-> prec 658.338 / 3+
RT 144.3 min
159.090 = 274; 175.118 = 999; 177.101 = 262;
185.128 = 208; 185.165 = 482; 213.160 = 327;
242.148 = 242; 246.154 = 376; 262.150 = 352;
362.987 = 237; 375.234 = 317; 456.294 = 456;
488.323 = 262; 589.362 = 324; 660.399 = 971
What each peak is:
| m/z | ion |
|---|---|
| 175.118 | y(1) |
| 660.399 | y(6) |
| 185.165 | a(2) |
| 262.150 | y(2) |
| 213.160 | b(2) |
| 589.362 | y(5) |
| 375.234 | y(3) |
| 488.323 | y(4) |
Candidate: IVAGYEAFADEFATILSR
P(correct): 90%
Formula: C91H137N21O28 | Calculated monoisotopic mass: 1971.9942 Da | Explained intensity: 66% | Bond coverage: 7 of 17 | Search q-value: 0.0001 | Protein: Tol-Pal system protein TolQ (tolQ, Q5LNU1) | Location: 210-227 | Observed mass: 1971.992 Da | Residues whose order the peaks leave open: I1-V2, A3-F12

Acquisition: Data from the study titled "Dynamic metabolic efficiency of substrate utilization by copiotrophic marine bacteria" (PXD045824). Species in the dataset: Alteromonas macleodii and Ruegeria pomeroyi DSS-3. The sample was digested using trypsin. Acquired on Orbitrap Fusion.